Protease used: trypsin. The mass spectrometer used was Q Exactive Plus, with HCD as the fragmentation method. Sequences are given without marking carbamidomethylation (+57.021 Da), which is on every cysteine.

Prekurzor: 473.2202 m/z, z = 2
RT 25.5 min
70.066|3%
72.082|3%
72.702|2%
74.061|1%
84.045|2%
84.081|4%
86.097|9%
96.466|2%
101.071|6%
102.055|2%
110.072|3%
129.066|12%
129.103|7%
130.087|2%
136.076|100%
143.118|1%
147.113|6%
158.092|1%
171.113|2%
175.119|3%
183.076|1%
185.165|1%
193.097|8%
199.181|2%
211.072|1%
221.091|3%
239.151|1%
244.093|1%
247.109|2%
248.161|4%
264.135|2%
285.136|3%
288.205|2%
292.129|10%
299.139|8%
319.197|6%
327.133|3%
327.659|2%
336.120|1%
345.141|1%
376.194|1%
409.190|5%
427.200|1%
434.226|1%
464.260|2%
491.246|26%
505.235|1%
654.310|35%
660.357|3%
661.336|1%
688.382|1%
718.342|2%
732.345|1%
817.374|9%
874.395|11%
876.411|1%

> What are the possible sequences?
1. AGYYGDATK (almost certain)

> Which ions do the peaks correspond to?
74.061 Imm-T
84.081 Imm-K-NH3
101.071 a2
129.066 b2
129.103 y1-H2O
130.087 y1-NH3
136.076 Imm-Y
147.113 y1
193.097 int GY-CO
221.091 int GY
244.093 int GDA
248.161 y2
264.135 a3
292.129 b3
299.139 int YY-CO
319.197 y3
327.133 int YY
327.659 y6^2
336.120 int YGD
345.141 int GDAT
409.190 y7^2
434.226 y4
491.246 y5
654.310 y6
817.374 y7
874.395 y8

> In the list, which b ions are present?
b2 and b3.

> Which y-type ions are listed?
y1, y2, y3, y4, y5, y6, y7 and y8.

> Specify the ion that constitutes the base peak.
The signal at m/z 136.076 corresponds to Imm-Y, namely the immonium ion of tyrosine.